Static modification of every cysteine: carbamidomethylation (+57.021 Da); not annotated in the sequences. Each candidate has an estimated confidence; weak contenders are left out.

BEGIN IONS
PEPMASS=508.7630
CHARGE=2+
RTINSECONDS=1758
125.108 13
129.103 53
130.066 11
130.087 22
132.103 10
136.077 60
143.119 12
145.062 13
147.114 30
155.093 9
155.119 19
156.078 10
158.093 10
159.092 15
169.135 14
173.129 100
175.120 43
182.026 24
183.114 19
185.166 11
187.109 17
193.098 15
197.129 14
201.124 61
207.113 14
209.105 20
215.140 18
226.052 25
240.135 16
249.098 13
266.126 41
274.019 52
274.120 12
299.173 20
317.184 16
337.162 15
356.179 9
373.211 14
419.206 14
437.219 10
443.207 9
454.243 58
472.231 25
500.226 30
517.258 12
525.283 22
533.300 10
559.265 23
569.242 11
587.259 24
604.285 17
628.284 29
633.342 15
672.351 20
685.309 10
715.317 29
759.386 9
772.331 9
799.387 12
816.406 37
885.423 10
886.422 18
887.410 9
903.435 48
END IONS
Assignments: 173.129: a_2, 201.124: b_2, 454.243: y_4, 903.435: y_9, 816.406: y_8, 525.283: y_5, 299.173: y_3-H2O, 672.351: y_6, 183.114: b_2-H2O, 886.422: y_9-NH3, 240.135: b_3-H2O, 317.184: y_3, 337.162: int AHQ, 799.387: y_8-NH3, 885.423: b_9, 132.103: y_1, 437.219: y_4-NH3, 759.386: y_7, 443.207: int SFAH
Best candidate: LSGSFAHQGL, 0.99
Modified residues: none | Monoisotopic mass: 1015.5087 Da | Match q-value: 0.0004 | Species: Homo sapiens | Order not shown by the fragments: Q8-G9

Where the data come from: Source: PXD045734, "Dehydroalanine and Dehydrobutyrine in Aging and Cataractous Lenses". Material from Homo sapiens was analysed. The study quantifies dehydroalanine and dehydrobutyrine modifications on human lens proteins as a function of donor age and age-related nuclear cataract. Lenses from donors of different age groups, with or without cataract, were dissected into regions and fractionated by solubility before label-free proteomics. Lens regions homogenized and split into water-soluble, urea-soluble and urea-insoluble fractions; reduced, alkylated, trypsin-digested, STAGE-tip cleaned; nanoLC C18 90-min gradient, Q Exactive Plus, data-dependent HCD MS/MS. Sample details: material: lens fiber cells; extract: urea-insoluble fraction. The enzyme used for digestion was trypsin. Peptide fragmentation: HCD.